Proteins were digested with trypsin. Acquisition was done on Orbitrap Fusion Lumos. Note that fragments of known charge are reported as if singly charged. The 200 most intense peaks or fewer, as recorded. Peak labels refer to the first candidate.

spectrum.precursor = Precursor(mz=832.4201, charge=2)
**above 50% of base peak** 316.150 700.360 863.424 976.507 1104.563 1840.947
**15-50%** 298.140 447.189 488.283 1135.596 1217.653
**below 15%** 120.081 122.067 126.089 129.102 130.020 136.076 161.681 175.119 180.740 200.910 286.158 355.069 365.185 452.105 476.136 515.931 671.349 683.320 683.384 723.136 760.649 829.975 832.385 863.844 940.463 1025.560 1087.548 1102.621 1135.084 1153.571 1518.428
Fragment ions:
136.076,Imm-Y
175.119,y1
298.140,b3-H2O
316.150,b3
447.189,b4
488.283,y4
700.360,y6
863.424,y7
976.507,y8
1087.548,y9-NH3
1104.563,y9
1217.653,y10
Top candidate: DSLMLQLYPDAELR (99%)
Formula: C73H118N18O24S
Precursor mass error: -1.8 ppm
Matched intensity: 66%
Bonds covered: 8 of 13
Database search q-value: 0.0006
Order not fixed by the main ion series: D1-L3, P9-D10, A11-L13